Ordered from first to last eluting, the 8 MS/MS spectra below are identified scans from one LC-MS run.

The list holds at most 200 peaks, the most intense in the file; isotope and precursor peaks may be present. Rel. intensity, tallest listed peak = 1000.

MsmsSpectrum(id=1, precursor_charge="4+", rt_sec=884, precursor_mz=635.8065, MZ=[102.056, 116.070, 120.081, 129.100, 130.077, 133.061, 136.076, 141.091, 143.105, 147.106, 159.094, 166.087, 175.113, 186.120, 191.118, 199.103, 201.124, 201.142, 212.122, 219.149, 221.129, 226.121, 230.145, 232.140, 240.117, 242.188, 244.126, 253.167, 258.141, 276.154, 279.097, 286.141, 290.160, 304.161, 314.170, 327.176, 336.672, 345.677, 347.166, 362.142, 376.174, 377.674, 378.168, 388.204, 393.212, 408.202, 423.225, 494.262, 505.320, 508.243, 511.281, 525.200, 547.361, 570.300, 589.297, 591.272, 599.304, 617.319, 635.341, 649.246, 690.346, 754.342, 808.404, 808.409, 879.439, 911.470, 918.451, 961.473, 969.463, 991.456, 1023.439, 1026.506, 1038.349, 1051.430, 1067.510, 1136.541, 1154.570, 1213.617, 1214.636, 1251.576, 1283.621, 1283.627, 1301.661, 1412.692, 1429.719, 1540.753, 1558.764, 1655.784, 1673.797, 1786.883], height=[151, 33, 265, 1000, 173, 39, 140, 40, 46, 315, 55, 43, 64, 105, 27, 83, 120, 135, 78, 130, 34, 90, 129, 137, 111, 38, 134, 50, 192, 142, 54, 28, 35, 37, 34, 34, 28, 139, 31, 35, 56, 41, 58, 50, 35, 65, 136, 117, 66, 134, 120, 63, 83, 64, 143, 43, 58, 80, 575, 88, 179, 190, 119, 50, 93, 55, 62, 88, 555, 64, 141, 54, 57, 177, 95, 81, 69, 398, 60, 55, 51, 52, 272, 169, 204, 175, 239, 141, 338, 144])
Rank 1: TKYDVM[+15.9949]IDEQSPRPNQQAFEK, 0.99
Identified fragments:
- immonium E, 102.056
- immonium F, 120.081
- immonium Y, 136.076
- y2-H2O, 258.141
- y2, 276.154
- b5 2+, 304.161
- internal DVM[+15.9949], 362.142
- b6 2+, 377.674
- internal YDV, 378.168
- b3, 393.212
- y3, 423.225
- y4, 494.262
- b4, 508.243
- internal YDVM[+15.9949], 525.200
- b5-H2O, 589.297
- y10-NH3 2+, 599.304
- b6-CH4SO, 690.346
- b6, 754.342
- y8, 961.473
- y10, 1214.636
- y11-H2O, 1283.627
- y11, 1301.661
- y12-NH3, 1412.692
- y12, 1429.719
- y13-H2O, 1540.753
- y13, 1558.764
- y14-H2O, 1655.784
- y14, 1673.797
- y15, 1786.883

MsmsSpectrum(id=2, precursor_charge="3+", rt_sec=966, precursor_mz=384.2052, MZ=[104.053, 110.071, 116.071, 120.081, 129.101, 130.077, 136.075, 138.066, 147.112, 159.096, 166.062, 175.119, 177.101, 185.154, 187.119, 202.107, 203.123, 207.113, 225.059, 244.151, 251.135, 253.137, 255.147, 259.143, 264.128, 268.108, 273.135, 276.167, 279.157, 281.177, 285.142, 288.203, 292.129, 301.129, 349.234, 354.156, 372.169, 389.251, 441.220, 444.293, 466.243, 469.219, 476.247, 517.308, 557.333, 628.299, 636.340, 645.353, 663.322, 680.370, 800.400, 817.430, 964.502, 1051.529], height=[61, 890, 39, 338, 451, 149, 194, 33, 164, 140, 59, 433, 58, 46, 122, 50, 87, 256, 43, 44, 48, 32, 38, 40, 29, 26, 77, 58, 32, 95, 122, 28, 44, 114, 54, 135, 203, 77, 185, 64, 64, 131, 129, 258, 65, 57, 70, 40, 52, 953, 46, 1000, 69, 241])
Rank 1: VSFHYQITR, 0.99
Identified fragments:
- immonium H, 110.071
- immonium F, 120.081
- immonium Y, 136.075
- y1, 175.119
- y2-NH3, 259.143
- internal HY-CO, 273.135
- y2, 276.167
- internal YQ, 292.129
- internal HY, 301.129
- internal SFH-H2O, 354.156
- internal SFH, 372.169
- y3, 389.251
- y4, 517.308
- y5, 680.370
- y6-NH3, 800.400
- y6, 817.430
- y7, 964.502
- y8, 1051.529

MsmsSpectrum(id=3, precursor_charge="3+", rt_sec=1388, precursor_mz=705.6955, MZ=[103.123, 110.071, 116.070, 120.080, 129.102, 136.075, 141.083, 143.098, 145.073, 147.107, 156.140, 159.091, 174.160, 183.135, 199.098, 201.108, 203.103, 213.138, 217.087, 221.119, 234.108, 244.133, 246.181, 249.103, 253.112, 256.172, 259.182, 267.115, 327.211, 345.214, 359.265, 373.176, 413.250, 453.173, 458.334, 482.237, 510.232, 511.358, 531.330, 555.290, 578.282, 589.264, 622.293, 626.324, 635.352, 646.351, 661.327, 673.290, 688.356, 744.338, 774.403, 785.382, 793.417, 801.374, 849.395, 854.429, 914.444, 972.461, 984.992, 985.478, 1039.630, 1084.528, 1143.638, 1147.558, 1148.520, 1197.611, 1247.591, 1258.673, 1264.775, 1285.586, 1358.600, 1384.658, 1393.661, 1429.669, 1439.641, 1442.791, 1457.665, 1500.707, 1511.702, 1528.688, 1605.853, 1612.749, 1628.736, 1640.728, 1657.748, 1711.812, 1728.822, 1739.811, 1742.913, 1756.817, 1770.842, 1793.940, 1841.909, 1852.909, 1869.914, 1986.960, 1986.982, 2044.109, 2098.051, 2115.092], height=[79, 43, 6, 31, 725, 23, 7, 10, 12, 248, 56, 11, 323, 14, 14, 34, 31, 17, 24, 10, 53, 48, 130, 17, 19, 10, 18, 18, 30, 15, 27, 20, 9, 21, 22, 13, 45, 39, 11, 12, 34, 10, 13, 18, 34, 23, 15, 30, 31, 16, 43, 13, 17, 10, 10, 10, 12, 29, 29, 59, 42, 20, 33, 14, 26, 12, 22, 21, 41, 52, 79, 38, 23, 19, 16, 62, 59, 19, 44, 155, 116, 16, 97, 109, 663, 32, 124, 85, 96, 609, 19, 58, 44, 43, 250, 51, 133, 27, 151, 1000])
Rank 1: KDEHYAIDRDDVAEVIVK, 0.99
Identified fragments:
- immonium H, 110.071
- y1-H2O, 129.102
- immonium Y, 136.075
- b2, 244.133
- y2, 246.181
- y3, 359.265
- b3, 373.176
- y4, 458.334
- a4, 482.237
- b4, 510.232
- b10 2+, 622.293
- b5, 673.290
- b6, 744.338
- b8, 972.461
- b17 2+, 984.992
- y17-NH3 2+, 985.478
- y10, 1143.638
- y11, 1258.673
- b11, 1358.600
- a12, 1429.669
- b12-H2O, 1439.641
- y13, 1442.791
- b12, 1457.665
- a13, 1500.707
- b13-NH3, 1511.702
- b13, 1528.688
- y14, 1605.853
- b14-NH3, 1640.728
- b14, 1657.748
- a15, 1728.822
- b15-NH3, 1739.811
- y15, 1742.913
- b15, 1756.817
- a16, 1841.909
- b16, 1869.914
- y17, 1986.982

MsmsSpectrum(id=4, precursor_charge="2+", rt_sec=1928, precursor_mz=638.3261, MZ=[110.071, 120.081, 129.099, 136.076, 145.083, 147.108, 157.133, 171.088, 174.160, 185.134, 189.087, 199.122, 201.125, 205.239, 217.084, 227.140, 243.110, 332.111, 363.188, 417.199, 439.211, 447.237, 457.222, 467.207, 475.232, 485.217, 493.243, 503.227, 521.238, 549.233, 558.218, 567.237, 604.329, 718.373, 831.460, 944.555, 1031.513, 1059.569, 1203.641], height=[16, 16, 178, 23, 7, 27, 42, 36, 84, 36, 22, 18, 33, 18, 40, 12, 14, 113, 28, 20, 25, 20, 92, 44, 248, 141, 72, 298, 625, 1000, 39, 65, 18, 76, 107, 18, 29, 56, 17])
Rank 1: TDDIINQLSEK, 0.90
Identified fragments:
- a2, 189.087
- b2, 217.084
- b3, 332.111
- y3, 363.188
- y5, 604.329
- y6, 718.373
- y7, 831.460
- y8, 944.555
- y9, 1059.569

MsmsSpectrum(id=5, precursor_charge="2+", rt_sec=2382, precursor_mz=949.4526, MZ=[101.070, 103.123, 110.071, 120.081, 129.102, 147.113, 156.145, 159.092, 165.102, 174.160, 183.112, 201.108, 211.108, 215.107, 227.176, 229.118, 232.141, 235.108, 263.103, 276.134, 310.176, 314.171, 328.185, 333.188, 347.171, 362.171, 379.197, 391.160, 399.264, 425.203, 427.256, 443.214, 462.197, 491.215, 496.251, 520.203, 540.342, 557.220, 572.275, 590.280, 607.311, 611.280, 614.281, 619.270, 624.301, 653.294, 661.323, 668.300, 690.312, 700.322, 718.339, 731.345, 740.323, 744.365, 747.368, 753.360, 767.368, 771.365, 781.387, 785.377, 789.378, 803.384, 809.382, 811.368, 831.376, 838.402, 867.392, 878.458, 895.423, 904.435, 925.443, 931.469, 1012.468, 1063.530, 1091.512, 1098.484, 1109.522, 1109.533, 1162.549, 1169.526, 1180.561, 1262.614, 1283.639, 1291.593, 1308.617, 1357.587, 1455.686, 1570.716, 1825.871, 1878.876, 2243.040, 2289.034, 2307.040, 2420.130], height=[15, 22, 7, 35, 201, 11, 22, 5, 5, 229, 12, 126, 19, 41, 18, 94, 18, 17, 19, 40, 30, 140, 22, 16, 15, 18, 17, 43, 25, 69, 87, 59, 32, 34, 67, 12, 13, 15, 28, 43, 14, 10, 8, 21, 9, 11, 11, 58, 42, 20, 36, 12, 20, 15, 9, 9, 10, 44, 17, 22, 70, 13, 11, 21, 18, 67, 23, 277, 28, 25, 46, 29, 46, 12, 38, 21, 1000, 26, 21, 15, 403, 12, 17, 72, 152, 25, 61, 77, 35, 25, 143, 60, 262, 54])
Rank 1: EVVDFQAPSSGLGDYTGR, 0.99
Identified fragments:
- immonium Q, 101.070
- immonium F, 120.081
- b2-H2O, 211.108
- b2, 229.118
- y2, 232.141
- internal DF-CO, 235.108
- internal DF, 263.103
- internal FQ, 276.134
- b3-H2O, 310.176
- internal VVD, 314.171
- b3, 328.185
- y3, 333.188
- internal FQA, 347.171
- internal VDF, 362.171
- internal DFQ, 391.160
- b4-H2O, 425.203
- b4, 443.214
- internal DFQA, 462.197
- y4, 496.251
- b5-H2O, 572.275
- b5, 590.280
- y5, 611.280
- y6, 668.300
- b6, 718.339
- b7-H2O, 771.365
- y7, 781.387
- b7, 789.378
- y8, 838.402
- y9, 925.443
- y10, 1012.468
- y11-H2O, 1091.512
- y11, 1109.522
- y12-H2O, 1162.549
- y12, 1180.561
- y13-NH3, 1291.593
- y13, 1308.617
- y14, 1455.686
- y15, 1570.716

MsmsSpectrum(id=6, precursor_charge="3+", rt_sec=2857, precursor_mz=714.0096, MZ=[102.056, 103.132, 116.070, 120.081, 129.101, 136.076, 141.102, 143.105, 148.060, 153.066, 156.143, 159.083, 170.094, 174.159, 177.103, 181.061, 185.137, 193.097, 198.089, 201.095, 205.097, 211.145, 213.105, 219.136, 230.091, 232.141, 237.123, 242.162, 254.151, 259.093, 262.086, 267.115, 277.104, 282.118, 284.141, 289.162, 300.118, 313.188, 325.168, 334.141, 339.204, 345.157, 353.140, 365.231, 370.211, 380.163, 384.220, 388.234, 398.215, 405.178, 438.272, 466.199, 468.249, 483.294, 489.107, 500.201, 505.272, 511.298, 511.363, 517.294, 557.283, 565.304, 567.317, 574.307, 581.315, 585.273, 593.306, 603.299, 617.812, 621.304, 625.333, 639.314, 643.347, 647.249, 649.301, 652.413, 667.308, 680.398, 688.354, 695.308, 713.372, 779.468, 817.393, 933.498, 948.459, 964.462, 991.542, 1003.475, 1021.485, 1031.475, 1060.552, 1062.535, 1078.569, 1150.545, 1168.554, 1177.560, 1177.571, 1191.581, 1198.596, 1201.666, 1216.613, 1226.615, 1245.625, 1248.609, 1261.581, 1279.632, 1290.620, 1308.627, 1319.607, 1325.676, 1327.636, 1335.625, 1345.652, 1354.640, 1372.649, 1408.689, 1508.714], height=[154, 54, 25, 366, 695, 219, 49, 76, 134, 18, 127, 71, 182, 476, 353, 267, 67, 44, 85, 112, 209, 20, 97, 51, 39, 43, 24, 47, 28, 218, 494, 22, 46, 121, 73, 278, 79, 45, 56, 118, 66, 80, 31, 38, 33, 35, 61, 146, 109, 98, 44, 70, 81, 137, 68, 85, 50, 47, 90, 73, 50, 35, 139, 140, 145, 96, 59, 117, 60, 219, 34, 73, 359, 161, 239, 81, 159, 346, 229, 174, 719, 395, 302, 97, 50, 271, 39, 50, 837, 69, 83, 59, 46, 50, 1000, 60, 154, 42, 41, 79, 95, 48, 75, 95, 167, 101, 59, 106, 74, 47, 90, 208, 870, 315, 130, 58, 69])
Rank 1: GFEAVAGYPADEFQFIHNK, 0.99
Identified fragments:
- immonium E, 102.056
- immonium F, 120.081
- y1-H2O, 129.101
- immonium Y, 136.076
- a2, 177.103
- b2, 205.097
- b3, 334.141
- y3, 398.215
- b4, 405.178
- y4, 511.298
- y7, 933.498
- y8, 1062.535
- y9, 1177.560
- y10, 1248.609
- y11-H2O, 1327.636
- y11, 1345.652
- y12, 1508.714

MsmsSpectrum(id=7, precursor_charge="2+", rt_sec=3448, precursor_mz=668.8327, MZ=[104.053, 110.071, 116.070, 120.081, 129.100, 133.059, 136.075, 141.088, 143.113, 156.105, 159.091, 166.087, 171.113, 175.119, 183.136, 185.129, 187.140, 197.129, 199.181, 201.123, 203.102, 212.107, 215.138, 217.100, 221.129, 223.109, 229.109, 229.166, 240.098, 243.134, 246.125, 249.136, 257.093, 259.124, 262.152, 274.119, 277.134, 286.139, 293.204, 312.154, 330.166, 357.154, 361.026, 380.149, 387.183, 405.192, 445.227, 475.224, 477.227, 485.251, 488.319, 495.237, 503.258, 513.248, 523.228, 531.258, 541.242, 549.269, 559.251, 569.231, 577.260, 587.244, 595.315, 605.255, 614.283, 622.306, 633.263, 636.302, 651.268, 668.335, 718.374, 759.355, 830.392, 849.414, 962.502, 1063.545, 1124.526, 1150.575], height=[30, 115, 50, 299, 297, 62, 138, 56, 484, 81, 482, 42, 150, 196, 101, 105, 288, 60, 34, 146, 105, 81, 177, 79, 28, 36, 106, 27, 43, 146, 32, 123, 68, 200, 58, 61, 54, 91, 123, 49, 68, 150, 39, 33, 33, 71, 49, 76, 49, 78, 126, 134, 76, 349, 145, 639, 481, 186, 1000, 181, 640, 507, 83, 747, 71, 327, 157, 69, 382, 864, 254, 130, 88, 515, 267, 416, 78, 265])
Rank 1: WSTLMDDLISR, 0.99
Identified fragments:
- immonium M, 104.053
- immonium W, 159.091
- y1, 175.119
- a2, 246.125
- y2, 262.152
- b2, 274.119
- b3-H2O, 357.154
- y4, 488.319
- y6, 718.374
- y7, 849.414
- y8, 962.502
- y9, 1063.545
- y10, 1150.575

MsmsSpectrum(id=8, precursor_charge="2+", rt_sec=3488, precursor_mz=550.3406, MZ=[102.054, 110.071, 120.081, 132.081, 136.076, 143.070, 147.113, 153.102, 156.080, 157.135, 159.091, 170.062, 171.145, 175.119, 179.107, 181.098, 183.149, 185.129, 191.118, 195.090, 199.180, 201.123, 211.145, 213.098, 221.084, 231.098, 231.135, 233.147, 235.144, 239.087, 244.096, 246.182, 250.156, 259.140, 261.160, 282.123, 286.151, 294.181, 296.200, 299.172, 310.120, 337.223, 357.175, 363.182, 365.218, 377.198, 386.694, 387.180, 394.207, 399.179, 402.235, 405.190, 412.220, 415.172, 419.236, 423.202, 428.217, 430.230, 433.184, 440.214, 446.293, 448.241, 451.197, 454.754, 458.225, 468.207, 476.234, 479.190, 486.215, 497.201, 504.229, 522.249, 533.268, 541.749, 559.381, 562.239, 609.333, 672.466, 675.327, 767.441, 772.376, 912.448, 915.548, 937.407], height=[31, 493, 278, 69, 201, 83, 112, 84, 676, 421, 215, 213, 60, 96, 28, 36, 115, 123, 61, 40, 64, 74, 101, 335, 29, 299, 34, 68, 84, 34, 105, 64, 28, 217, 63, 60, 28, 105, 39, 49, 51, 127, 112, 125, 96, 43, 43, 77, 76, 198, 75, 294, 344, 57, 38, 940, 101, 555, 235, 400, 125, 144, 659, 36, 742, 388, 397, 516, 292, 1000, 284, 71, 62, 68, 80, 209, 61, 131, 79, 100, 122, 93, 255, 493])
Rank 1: ALNELLSLVK, 0.90
Identified fragments:
- immonium E, 102.054
- y1, 147.113
- a2, 157.135
- b2, 185.129
- y2, 246.182
- b3, 299.172
- b4, 428.217
- y4, 446.293
- y5, 559.381
- y6, 672.466
- y8, 915.548

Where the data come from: Enzyme: trypsin.